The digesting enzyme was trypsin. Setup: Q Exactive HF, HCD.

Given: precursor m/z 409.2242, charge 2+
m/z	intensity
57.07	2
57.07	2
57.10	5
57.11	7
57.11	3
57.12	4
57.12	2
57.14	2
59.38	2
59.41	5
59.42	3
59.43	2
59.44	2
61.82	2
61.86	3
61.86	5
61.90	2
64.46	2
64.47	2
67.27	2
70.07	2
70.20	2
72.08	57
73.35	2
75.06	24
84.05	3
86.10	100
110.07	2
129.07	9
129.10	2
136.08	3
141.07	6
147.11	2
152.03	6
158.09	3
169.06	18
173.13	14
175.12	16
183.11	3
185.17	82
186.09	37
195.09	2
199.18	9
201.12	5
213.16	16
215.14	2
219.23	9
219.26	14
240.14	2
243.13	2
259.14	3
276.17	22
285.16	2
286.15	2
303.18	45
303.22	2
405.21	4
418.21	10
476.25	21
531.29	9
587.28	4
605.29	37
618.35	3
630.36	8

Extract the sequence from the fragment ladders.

The neutral mass of the precursor (m/z 409.2242, 2+) is 816.434 Da.

y-ion series, C-terminus onward, starting at 19.018 (water plus a proton):
y1 175.12: +156.10 = R
y2 276.17: +101.05 = T
y3 405.21: +129.04 = E
y4 476.25: +71.04 = A
y5 605.29: +129.04 = E
From the final y ion to the whole peptide (MH+): 212.15 = perhaps L/I + V (order unknown)

That gives <gap 212.15>EAETR; these steps do not settle the rest.

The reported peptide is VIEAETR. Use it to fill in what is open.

- VI: calculated 212.152, observed 212.15
The peptide's calculated mass is 816.434 Da.

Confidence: good, 90%
Alternatives: VLEAETR (speculative, 10%)
Explained peaks (best match):
175.12 → y1+
276.17 → y2+
405.21 → y3+
476.25 → y4+
605.29 → y5+
213.16 → b2+
158.09 → y1-NH3+
259.14 → y2-NH3+
587.28 → y5-H2O+
185.17 → a2+
215.14 → int IE-CO
243.13 → int IE
72.08 → immonium V
84.05 → immonium E-H2O
86.10 → immonium L/I
Apparently also in the isolation window: GQVIDQR (2+), giving b2+ 186.09, b3+ 285.16, y2+ 303.18, y3+ 418.21, y4+ 531.29, y5+ 630.36